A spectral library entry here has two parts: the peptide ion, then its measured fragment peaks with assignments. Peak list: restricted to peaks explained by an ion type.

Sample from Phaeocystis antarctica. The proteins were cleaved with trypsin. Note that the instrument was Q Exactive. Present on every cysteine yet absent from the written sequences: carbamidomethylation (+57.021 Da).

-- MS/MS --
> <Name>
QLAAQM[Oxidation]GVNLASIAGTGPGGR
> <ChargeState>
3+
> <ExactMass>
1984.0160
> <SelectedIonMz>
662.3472
Ion m/z    I          Annotation
601.3040   100        y7
672.3423   81         y8
872.4580   40         y10
175.1189   35         y1
443.2344   27         y5
212.1025   25         GPG internal
929.4429   24         b9
228.1343   23         NL internal
583.2903   22         y7-18
544.2838   21         y6
173.1281   19         SI-28 internal
200.1388   19         NL-28 internal
386.2113   16         y4
943.4901   16         y11
854.4500   15         y10-18
201.1234   15         SI internal
785.4233   14         y9
654.3323   14         y8-18
716.3439   14         b7
313.1869   12         b3
230.1135   11         AGT internal
242.1498   11         b2
159.0767   10         AS internal
158.0925   7          y1-17
155.0809   7          GP internal
642.2955   7          b6-17
214.1549   7          a2
512.2821   7          b5
911.4348   7          b9-18
200.1019   6          AQ internal
369.1847   6          y4-17
Est. probability: 99%